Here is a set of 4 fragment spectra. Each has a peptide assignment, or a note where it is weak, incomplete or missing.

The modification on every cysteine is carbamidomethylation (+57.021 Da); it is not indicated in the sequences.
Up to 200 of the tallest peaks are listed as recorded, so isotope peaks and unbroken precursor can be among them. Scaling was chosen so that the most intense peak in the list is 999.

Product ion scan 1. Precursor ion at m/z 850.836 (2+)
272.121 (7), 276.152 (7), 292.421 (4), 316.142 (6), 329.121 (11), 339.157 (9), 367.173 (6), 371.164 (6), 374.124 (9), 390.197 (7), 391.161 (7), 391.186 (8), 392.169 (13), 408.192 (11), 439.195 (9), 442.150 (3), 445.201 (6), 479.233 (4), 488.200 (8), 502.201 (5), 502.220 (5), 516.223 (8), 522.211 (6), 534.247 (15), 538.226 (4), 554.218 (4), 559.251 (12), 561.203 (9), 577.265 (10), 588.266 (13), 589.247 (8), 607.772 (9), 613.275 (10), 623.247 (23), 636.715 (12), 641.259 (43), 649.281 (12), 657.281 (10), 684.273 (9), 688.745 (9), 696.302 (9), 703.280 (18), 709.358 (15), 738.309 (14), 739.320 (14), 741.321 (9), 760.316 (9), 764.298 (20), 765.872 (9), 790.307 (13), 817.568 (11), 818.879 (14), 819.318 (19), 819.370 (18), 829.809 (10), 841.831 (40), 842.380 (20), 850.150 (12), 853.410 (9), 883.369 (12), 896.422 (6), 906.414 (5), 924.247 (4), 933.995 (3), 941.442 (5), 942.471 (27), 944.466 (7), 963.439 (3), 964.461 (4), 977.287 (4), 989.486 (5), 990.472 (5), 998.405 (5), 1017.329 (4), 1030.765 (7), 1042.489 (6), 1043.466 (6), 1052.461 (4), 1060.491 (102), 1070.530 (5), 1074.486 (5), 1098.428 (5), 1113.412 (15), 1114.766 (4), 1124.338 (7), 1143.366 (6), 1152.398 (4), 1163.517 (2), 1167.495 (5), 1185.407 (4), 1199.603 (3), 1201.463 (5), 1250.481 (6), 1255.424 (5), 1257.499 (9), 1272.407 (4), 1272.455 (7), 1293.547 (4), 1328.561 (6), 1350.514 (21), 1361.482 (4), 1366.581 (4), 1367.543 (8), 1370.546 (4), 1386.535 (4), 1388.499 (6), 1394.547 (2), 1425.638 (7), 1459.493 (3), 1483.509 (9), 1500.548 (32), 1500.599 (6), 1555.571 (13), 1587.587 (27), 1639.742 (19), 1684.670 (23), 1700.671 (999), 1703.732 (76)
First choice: LSDLSTEDDDSGHCK, carrying a sodium ion in place of a proton (+21.982 Da) at an undetermined site
Assignment confidence: 40%
Could also be: something else (60%)
Fragment assignments: {"588.266": "y5", "703.280": "y6", "1185.407": "y10", "1272.455": "y11", "636.715": "y11++", "1500.548": "y13", "1587.587": "y14", "883.369": "b8", "998.405": "b9", "1113.412": "b10", "1394.547": "b13", "1255.424": "y11-NH3", "1483.509": "y13-NH3", "841.831": "precursor-H2O++", "1700.671": "precursor"}

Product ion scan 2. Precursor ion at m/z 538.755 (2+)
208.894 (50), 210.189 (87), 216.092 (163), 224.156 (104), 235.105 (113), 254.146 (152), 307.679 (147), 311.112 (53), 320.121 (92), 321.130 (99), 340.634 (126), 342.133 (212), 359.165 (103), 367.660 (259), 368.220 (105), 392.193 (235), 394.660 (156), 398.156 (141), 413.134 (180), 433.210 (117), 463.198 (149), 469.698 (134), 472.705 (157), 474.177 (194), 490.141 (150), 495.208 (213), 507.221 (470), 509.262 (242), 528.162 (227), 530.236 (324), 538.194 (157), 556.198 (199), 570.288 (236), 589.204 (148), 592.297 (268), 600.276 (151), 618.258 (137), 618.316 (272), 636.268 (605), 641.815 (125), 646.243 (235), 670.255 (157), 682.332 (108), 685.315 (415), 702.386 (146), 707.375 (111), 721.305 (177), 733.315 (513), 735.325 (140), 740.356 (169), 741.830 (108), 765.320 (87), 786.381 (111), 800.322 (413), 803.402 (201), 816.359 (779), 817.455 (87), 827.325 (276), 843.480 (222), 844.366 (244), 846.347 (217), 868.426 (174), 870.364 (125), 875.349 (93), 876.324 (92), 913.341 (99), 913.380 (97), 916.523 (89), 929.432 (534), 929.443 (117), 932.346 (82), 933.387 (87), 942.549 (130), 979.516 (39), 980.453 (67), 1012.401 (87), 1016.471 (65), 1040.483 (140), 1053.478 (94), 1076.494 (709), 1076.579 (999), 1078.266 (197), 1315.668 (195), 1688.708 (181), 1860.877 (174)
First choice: FIT[Dehydrated]PEDMNK
Assignment confidence: 90%
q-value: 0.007
Fragment assignments: {"392.193": "y3", "507.221": "y4", "636.268": "y5", "733.315": "y6", "929.443": "y8", "570.288": "b5", "685.315": "b6", "816.359": "b7", "618.258": "y5-H2O", "913.380": "b8-NH3", "530.236": "precursor-NH3++"}

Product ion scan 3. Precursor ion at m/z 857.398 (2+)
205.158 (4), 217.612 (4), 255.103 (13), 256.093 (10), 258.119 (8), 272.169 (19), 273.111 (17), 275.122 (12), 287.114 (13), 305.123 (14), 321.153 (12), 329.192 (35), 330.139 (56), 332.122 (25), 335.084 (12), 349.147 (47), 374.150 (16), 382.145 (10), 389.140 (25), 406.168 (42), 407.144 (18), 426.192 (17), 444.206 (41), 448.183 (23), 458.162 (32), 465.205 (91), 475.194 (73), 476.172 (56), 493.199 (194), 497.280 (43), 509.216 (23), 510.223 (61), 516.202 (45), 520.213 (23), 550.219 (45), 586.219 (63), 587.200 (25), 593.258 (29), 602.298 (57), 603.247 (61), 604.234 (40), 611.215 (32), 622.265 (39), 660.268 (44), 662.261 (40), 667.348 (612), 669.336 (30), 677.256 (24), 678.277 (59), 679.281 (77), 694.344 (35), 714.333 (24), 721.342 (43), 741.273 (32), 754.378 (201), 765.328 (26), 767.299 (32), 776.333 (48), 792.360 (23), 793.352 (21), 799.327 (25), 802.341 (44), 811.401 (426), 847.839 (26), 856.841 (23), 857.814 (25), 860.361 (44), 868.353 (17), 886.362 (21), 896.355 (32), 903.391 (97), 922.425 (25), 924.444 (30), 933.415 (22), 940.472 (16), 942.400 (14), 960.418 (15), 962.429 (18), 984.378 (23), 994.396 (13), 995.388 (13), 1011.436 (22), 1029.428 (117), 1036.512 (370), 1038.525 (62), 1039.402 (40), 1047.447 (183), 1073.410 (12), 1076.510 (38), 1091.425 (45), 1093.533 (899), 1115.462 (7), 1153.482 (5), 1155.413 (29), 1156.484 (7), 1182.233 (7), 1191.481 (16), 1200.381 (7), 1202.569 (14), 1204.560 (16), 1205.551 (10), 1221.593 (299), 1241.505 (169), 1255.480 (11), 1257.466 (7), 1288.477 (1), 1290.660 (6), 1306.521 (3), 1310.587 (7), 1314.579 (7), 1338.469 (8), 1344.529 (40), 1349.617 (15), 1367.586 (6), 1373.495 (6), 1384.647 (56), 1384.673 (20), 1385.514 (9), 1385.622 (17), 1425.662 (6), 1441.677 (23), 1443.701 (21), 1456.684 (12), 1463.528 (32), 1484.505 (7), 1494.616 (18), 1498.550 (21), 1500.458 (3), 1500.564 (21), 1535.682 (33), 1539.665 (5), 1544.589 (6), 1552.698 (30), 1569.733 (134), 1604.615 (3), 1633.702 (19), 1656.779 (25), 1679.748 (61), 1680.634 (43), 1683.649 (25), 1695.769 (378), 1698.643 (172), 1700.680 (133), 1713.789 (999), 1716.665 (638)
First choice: GSQGYQGPQGSP[Oxidation]GPAGPR
Assignment confidence: 75%
Could also be: something else (25%)
Fragment assignments: {"272.169": "y2", "329.192": "y3", "497.280": "y5", "667.348": "y7", "754.378": "y8", "811.401": "y9", "1036.512": "y11", "1093.533": "y12", "1221.593": "y13", "1384.647": "y14", "1441.677": "y15", "721.342": "y15++", "1569.733": "y16", "1656.779": "y17", "330.139": "b4", "493.199": "b5", "678.277": "b7", "903.391": "b9", "960.418": "b10", "1047.447": "b11", "1539.665": "b17", "922.425": "y10-NH3", "1076.510": "y12-NH3", "1204.560": "y13-NH3", "602.298": "y13-H2O++", "1552.698": "y16-NH3", "256.093": "b3-NH3", "475.194": "b5-H2O", "476.172": "b5-NH3", "603.247": "b6-H2O", "604.234": "b6-NH3", "660.268": "b7-H2O", "886.362": "b9-NH3", "942.400": "b10-H2O", "1029.428": "b11-H2O", "1367.586": "b15-H2O", "465.205": "a5", "1713.789": "precursor", "349.147": "internal QGY", "406.168": "internal GYQG"}

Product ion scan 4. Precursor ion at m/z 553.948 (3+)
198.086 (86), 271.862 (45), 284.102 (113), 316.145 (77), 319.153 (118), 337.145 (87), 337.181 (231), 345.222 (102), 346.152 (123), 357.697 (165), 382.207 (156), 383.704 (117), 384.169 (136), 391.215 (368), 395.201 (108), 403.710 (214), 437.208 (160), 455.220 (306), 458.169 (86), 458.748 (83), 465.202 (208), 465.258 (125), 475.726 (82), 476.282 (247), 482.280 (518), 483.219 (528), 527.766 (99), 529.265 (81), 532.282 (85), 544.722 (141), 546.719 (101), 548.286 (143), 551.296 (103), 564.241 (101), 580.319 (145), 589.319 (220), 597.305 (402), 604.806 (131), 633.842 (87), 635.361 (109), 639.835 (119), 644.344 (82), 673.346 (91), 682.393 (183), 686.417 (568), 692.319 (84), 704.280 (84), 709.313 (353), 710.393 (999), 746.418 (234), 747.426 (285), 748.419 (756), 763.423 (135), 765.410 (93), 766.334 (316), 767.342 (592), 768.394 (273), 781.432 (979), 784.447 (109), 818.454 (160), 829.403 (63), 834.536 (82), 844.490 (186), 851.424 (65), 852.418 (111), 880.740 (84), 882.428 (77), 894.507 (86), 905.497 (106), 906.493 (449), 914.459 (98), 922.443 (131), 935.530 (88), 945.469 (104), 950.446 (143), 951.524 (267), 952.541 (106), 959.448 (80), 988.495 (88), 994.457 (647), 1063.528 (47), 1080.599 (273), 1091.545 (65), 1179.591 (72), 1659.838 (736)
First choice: QDLGS[Dehydrated]PEGIALDHLGR
Assignment confidence: 45%
Could also be: QD[Dehydrated]LGSPEGIALDHLGR (40%); something else (15%)
The peaks do not settle the modification site.
Fragment assignments (top candidate): {"345.222": "y3", "482.280": "y4", "597.305": "y5", "710.393": "y6", "781.432": "y7", "391.215": "y7++", "894.507": "y8", "951.524": "y9", "1080.599": "y10", "589.319": "y11++", "483.219": "b5", "709.313": "b7", "766.334": "b8", "950.446": "b10", "1063.528": "b11", "465.258": "y4-NH3", "763.423": "y7-H2O", "382.207": "y7-H2O++", "532.282": "y10-NH3++", "580.319": "y11-H2O++", "465.202": "b5-H2O", "455.220": "a5", "548.286": "precursor-NH3+++", "1659.838": "precursor"}

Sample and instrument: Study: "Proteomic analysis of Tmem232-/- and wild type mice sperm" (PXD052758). Organism: Mus musculus. The proteins were cleaved with trypsin. MS/MS acquired on timsTOF Pro. These are deconvoluted peaks, so an ion of higher charge, the precursor included, can appear at its 1+ m/z.